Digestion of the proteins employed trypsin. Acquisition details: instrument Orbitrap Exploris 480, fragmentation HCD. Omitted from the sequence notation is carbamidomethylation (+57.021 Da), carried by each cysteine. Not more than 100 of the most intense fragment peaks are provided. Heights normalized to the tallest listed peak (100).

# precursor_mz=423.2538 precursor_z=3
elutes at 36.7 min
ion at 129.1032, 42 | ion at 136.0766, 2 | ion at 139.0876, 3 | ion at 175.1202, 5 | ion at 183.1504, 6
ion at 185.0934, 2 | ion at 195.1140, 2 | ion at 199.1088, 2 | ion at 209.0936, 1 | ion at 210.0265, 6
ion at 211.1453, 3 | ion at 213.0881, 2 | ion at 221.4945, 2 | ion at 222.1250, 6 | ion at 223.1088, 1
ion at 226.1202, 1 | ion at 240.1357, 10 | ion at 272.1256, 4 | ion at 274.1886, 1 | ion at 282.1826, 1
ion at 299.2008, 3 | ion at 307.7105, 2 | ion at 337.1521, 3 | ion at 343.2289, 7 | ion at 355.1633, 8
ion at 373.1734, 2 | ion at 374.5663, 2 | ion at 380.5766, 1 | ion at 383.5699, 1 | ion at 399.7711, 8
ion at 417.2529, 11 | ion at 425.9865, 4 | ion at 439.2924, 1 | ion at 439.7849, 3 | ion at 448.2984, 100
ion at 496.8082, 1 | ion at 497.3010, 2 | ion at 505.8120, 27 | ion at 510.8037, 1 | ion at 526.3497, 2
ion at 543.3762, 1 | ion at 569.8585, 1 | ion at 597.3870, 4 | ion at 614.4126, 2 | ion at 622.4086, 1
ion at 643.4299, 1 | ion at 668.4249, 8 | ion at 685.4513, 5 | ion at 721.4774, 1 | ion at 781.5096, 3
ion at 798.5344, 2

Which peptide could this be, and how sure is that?
EKDPLAALRVR
Reliability: confident, 99%

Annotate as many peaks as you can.
175.1202: y1, 183.1504: internal PL-CO, 185.0934: internal DP-CO, 211.1453: internal PL, 213.0881: internal DP, 240.1357: b2-H2O, 274.1886: y2, 282.1826: internal PLA, 299.2008: y8 3+, 307.7105: y5 2+, 343.2289: y6 2+, 355.1633: b3-H2O, 373.1734: b3, 399.7711: y7 2+, 417.2529: parent-H2O 3+, 439.7849: y8-NH3 2+, 448.2984: y8 2+, 496.8082: y9-H2O 2+, 497.3010: y9-NH3 2+, 505.8120: y9 2+, 526.3497: y4-NH3, 543.3762: y4, 569.8585: y10 2+, 597.3870: y5-NH3, 614.4126: y5, 622.4086: internal PLAALR, 668.4249: y6-NH3, 685.4513: y6, 781.5096: y7-NH3, 798.5344: y7